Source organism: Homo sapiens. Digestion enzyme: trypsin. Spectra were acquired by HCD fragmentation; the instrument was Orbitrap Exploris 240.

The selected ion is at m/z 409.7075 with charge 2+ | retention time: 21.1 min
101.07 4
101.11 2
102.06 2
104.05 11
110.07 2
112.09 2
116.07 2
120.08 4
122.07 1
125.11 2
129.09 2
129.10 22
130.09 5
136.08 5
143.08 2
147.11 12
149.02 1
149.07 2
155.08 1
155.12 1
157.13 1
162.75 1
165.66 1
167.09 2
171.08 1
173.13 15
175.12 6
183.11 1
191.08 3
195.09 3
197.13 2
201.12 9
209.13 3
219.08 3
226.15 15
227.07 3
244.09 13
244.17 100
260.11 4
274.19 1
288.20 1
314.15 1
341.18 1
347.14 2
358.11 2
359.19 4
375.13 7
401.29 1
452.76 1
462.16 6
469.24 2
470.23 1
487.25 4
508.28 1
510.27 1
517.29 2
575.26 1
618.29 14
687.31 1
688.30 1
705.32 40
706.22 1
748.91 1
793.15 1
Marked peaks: {"147.11": "y1 +K", "244.17": "y2 +P", "359.19": "y3 +D", "487.25": "y4 +Q", "618.29": "y5 +M", "705.32": "y6 +S", "201.12": "b2 +IS", "129.10": "y1-H2O", "130.09": "y1-NH3", "226.15": "y2-H2O", "341.18": "y3-H2O", "469.24": "y4-H2O", "470.23": "y4-NH3", "687.31": "y6-H2O", "183.11": "b2-H2O", "314.15": "b3-H2O", "173.13": "a2", "191.08": "SM-CO internal", "219.08": "SM internal", "244.09": "QD internal", "260.11": "MQ internal", "347.14": "SMQ internal", "375.13": "MQD internal", "462.16": "SMQD internal", "101.07": "Q immonium", "101.11": "K immonium", "104.05": "M immonium"}
Assignment: ISMQDPK - very high
Modifications: none
Formula: C34H59N9O12S
Monoisotopic mass: 817.4004 Da
Precursor error: +0.1 ppm
Share of listed intensity explained: 81%
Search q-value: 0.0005
Protein match: Aprataxin (APTX, Q7Z2E3)
Location: 187-193
Stretches of unproven order: none